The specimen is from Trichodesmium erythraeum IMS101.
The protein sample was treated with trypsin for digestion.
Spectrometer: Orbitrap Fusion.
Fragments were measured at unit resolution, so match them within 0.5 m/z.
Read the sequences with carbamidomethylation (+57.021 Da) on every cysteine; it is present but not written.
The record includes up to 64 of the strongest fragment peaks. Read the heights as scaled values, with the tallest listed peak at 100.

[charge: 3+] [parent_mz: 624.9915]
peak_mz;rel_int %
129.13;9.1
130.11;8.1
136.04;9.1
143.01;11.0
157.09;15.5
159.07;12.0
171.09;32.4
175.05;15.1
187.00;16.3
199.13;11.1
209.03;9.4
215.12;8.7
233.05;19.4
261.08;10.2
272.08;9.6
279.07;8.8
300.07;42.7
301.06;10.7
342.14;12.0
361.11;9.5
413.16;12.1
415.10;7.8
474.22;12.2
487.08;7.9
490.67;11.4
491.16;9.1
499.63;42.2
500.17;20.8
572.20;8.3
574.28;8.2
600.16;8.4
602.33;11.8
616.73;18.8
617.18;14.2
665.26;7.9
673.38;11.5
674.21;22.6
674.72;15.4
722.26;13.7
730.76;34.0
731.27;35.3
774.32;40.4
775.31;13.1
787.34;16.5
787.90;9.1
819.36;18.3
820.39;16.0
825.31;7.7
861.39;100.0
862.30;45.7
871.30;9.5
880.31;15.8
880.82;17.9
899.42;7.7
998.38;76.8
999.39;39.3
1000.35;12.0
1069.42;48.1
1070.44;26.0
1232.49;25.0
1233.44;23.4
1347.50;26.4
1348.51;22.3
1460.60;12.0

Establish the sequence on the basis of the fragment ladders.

The precursor has m/z 624.9915 and charge 3+, which gives a neutral mass of 1871.953 Da.

The y ions, taken from the C-terminus, build up from water plus a proton (19.018):
y1 175.05: +156.03 = R
y2 361.11: +186.06 = W
y3 474.22: +113.11 = L/I
y4 602.33: +128.11 = K/Q
y5 673.38: +71.05 = A
y6 774.32: +100.94 = T
y7 861.39: +87.07 = S
y8 998.38: +136.99 = H
y9 1069.42: +71.04 = A
y10 1232.49: +163.07 = Y
y11 1347.50: +115.01 = D
y12 1460.60: +113.10 = L/I
Last y ion to whole peptide (MH+): 412.36 = a gap (residues unknown)

Here is the b series, read from the N-terminus and starting from a proton (1.007):
b2 171.09: +170.08 = tentatively A + V, or G + L/I, order unknown
b3 300.07: +128.98 = E
b4 413.16: +113.09 = L/I

That gives {170.08}ELLDYAHSTA(K/Q)LWR; these steps do not settle the rest. I and L are not distinguished.

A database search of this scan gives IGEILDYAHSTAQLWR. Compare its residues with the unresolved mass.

170.08 = IG (calculated 170.106)
Peptide mass: 1871.953 Da (calculated).

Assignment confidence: 0.99
Matched peaks: y7 at 861.39, y8 at 998.38, y9 at 1069.42, y7 isotope at 862.30, b3 at 300.07, y8^2+ at 499.63, y6 at 774.32, y8 isotope at 999.39, y12^2+ at 731.27, b2 at 171.09, y11 at 1347.50, y9 isotope at 1070.44, y10 at 1232.49, y10 isotope at 1233.44, y11^2+ at 674.21, y11 isotope at 1348.51, y10^2+ at 616.73, y15^2+ at 880.82, y13^2+ at 787.34, y1-H2O at 157.09, y1 at 175.05, y6 isotope at 775.31, y3 at 474.22, b4 at 413.16, y12 at 1460.60, immonium W at 159.07, y4 at 602.33, y5 at 673.38, y8-H2O^2+ at 490.67, a2 at 143.01, a3 at 272.08, y15-H2O^2+ at 871.30, y2 at 361.11, immonium Y at 136.04, y11-H2O^2+ at 665.26